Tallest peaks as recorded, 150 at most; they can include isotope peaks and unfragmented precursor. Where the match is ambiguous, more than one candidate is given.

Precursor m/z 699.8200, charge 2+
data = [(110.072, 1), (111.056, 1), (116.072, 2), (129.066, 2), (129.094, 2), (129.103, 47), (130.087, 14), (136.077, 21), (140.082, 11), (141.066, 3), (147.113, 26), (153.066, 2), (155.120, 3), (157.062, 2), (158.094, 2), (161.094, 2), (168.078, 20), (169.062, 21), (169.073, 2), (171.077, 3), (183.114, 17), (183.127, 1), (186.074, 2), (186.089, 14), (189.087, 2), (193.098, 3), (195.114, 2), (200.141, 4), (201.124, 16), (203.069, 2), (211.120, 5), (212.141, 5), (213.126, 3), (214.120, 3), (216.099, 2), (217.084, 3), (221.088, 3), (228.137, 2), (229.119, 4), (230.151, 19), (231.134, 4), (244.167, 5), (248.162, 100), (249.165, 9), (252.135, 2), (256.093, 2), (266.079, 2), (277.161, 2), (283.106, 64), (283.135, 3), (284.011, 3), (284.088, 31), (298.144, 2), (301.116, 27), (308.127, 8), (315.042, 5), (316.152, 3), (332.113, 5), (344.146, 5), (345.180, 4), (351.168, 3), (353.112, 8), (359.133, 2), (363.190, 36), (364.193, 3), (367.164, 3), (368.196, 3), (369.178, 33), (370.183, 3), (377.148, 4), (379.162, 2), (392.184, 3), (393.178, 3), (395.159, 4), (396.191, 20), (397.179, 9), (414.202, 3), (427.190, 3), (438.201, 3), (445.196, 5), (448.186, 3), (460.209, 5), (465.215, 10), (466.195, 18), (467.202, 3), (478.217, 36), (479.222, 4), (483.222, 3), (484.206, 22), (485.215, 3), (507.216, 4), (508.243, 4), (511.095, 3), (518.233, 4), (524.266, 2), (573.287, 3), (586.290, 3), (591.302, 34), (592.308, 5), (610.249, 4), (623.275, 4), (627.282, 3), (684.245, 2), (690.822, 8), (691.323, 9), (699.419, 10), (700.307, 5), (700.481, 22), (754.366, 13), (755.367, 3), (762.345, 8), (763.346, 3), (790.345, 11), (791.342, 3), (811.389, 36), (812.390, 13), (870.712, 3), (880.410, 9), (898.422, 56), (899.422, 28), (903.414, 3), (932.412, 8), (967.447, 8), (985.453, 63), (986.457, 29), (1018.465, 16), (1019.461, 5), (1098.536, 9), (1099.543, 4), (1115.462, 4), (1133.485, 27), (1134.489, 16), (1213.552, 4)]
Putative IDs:
1) QGDLSSGYLDDTK (prob. 0.90)
PTMs: none; Chemical formula: C58H91N15O25; Calculated mass: 1397.6311 Da; Precursor mass error: -4.0 ppm; Matched intensity: 76%; Bonds covered: 11 of 12; Residues whose order the peaks leave open: Q1-G2
Identified fragments: {"129.103": "y(1)-H2O", "130.087": "y(1)-NH3", "136.077": "imm. Y", "147.113": "y(1)", "158.094": "a(2)", "168.078": "b(2)-H2O", "169.062": "b(2)-NH3", "183.114": "internal LS-H2O", "186.089": "b(2)", "189.087": "internal DT-CO", "201.124": "internal LS", "217.084": "internal DT", "229.119": "internal DL", "230.151": "y(2)-H2O", "231.134": "y(2)-NH3", "248.162": "y(2)", "249.165": "y(2) iso1", "283.106": "b(3)-H2O", "284.088": "b(3)-NH3", "298.144": "internal DLS-H2O", "301.116": "b(3)", "308.127": "internal SGY", "316.152": "internal DLS", "332.113": "internal DDT", "344.146": "internal LDD", "345.180": "y(3)-H2O", "363.190": "y(3)", "364.193": "y(3) iso1", "392.184": "internal YLD", "395.159": "internal SSGY", "396.191": "b(4)-H2O", "414.202": "b(4)", "445.196": "internal LDDT", "460.209": "y(4)-H2O", "478.217": "y(4)", "479.222": "y(4) iso1", "483.222": "b(5)-H2O", "484.206": "b(5)-NH3", "573.287": "y(5)-H2O", "591.302": "y(5)", "592.308": "y(5) iso1", "627.282": "b(7)-H2O", "690.822": "prec-H2O++", "691.323": "prec-H2O++ iso1", "754.366": "y(6)", "755.367": "y(6) iso1", "790.345": "b(8)-H2O", "791.342": "b(8)-H2O iso1", "811.389": "y(7)", "812.390": "y(7) iso1", "880.410": "y(8)-H2O", "898.422": "y(8)", "899.422": "y(8) iso1", "967.447": "y(9)-H2O", "985.453": "y(9)", "986.457": "y(9) iso1", "1098.536": "y(10)", "1099.543": "y(10) iso1", "1133.485": "b(11)-H2O", "1134.489": "b(11)-H2O iso1"}

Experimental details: Sample: Homo sapiens. Fragmented by HCD.